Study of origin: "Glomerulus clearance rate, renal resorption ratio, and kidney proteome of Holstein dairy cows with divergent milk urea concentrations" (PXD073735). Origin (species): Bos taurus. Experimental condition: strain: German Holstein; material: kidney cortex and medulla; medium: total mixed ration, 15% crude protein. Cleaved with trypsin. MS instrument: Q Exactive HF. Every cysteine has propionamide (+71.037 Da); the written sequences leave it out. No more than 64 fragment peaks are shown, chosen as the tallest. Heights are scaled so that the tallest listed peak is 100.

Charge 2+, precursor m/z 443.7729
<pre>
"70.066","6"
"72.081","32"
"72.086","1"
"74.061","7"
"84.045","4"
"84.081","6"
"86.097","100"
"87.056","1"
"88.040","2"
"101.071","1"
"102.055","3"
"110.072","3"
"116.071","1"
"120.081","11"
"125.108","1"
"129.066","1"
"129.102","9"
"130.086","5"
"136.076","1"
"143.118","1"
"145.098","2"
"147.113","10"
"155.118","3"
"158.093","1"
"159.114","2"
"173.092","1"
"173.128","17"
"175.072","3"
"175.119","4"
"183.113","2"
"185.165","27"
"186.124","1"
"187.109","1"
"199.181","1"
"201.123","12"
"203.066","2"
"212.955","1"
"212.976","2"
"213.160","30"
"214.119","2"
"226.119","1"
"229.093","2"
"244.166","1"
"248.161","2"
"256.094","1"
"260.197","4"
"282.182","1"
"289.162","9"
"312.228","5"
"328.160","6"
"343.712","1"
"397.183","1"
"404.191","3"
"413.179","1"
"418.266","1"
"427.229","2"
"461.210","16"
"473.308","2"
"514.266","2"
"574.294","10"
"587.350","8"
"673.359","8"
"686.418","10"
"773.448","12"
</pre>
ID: LSVNNVLK (firm)
PTMs: none
Molecular formula: C39H71N11O12
Calculated mass: 885.5284 Da
Precursor error: +3.2 ppm
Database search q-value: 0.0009
Protein: Transferrin receptor protein 1 (TFRC, A0AAA9U1C1)
Position in protein: 421-428
Species: Bos taurus
Observed mass: 885.531 Da
What each peak is: 72.08 imm. V; 84.08 imm. K-NH3; 86.10 imm. L/I; 87.06 imm. N; 129.10 y1-H2O; 130.09 y1-NH3; 147.11 y1; 159.11 SV-CO internal; 173.13 a2; 183.11 b2-H2O; 185.17 VL-CO internal; 186.12 VN-CO internal; 187.11 SV internal; 201.12 b2; 213.16 VL internal; 214.12 VN internal; 229.09 NN internal; 260.20 y2; 282.18 b3-H2O; 328.16 VNN internal; 343.71 y6^2; 427.23 VNNV internal; 473.31 y4; 587.35 y5; 686.42 y6; 773.45 y7